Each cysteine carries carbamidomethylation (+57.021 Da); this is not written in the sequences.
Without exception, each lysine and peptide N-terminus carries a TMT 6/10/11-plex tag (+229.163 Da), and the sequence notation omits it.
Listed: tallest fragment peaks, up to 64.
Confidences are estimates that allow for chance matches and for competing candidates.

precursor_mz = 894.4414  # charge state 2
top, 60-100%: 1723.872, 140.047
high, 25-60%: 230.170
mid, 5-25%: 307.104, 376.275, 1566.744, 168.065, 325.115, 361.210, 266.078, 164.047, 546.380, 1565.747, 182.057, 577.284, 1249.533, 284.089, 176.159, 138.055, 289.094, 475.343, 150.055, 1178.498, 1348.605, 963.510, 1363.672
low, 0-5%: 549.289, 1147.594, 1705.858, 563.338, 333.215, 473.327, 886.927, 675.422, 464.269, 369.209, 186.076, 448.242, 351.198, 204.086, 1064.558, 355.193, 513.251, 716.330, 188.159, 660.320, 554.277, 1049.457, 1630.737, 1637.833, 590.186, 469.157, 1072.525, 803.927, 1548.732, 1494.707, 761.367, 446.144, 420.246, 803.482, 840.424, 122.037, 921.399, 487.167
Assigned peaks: [(376.28, "y1+ +K"), (475.34, "y2+ +V"), (546.38, "y3+ +A"), (675.42, "y4+ +E"), (803.48, "y5+ +Q"), (963.51, "y6+ +C"), (1064.56, "y7+ +T"), (361.21, "b1+ +M"), (448.24, "b2+ +S"), (577.28, "b3+ +E"), (1147.59, "y8-CH4SO+"), (1363.67, "y10-CH4SO+"), (660.32, "b4-CH4SO+"), (761.37, "b5-CH4SO+"), (921.40, "b6-CH4SO+"), (1049.46, "b7-CH4SO+"), (1178.50, "b8-CH4SO+"), (1249.53, "b9-CH4SO+"), (1348.61, "b10-CH4SO+"), (333.22, "a1+"), (420.25, "a2+"), (549.29, "a3+"), (230.17, "cleaved tag")]
Best candidate: MSEM[Oxidation]TCQEAVK
Estimated probability: 0.99
Mods: oxidation on M4; Chemical formula: C67[13C]8H128N16[15N]2O25S3; Monoisotopic mass: 1786.8669 Da; Cleavages seen: 10 of 10; Protein: Proteasome subunit alpha type (NEMVEDRAFT_v1g235516, A7SIA2); Observed mass: 1786.868 Da; Order taken from the database: none

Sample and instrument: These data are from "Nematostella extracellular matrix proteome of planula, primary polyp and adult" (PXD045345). The sample material stems from Nematostella vectensis. The sample: material: decellularized mesoglea (extracellular matrix). Digestion protease: trypsin. Mass spectrometer used: Q Exactive.